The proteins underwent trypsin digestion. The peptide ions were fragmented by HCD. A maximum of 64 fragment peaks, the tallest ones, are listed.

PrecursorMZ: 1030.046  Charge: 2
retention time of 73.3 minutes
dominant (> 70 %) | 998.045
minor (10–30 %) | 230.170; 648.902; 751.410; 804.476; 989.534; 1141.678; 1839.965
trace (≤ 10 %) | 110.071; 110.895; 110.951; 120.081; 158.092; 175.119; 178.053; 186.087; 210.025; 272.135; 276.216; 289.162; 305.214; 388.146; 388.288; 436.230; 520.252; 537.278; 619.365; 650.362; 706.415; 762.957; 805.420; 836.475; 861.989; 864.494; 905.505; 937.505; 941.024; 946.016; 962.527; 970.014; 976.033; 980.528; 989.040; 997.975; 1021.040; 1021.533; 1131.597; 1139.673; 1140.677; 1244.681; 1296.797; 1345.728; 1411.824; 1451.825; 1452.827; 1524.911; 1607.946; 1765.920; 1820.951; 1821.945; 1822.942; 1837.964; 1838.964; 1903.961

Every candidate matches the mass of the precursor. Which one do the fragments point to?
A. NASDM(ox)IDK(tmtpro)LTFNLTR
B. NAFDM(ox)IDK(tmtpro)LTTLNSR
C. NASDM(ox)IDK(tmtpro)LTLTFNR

The answer is C, NASDM(ox)IDK(tmtpro)LTLTFNR. b and y ion matches: 14 for A, 3 for B and 17 for C.

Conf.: very high, 99%
Fragment annotation:
ion	m/z
y1	175.119
y2	289.162
y3	436.230
y4	537.278
y5	650.362
y6	751.410
y7	864.494
y8	1296.797
y8++	648.902
y9	1411.824
y9++	706.415
y10	1524.911
y10++	762.957
y11++	836.475
y13++	937.505
b2	186.087
b4	388.146
y2-NH3	272.135
y4-NH3	520.252
y11-CH4SO	1607.946
y11-CH4SO++	804.476
y13-CH4SO++	905.505
b8-CH4SO	1131.597
b9-CH4SO	1244.681
b10-CH4SO	1345.728
a2	158.092
parent-CH4SO++	998.045
parent-H2O++	1021.040
parent-NH3++	1021.533
imm(F)	120.081
cleaved tag	305.214